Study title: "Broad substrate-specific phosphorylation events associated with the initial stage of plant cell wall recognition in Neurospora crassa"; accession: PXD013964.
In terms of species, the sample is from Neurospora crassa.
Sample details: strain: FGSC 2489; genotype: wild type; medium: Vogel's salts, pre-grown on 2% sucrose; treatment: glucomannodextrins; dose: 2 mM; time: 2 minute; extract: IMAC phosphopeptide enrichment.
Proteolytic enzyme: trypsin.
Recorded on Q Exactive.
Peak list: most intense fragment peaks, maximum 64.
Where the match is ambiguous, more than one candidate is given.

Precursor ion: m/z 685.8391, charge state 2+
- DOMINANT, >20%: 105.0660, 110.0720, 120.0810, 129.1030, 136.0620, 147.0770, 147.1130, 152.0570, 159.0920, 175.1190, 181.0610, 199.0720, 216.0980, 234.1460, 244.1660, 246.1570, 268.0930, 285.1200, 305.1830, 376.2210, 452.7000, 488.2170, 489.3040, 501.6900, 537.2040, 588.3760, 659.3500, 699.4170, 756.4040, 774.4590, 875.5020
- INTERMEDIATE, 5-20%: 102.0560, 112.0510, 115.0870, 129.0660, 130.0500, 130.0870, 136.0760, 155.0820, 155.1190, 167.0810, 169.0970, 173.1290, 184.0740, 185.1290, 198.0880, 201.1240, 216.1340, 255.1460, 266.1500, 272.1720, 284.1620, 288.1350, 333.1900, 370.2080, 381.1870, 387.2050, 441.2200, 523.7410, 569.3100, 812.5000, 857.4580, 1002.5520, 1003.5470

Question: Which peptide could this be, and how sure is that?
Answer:
1. SQS(ph)ITWVLAASK	0.98

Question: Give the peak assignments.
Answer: y1 147.11, y2 234.15, y3 305.18, y4 376.22, y5 489.30, y6 588.38, y7 774.46, y8 875.50, b2 216.10, y1-18 129.10, y1-17 130.09, y2-18 216.13, b2-18 198.09, b2-17 199.07, b3-98 285.12, TWV internal 387.21, W immonium 159.09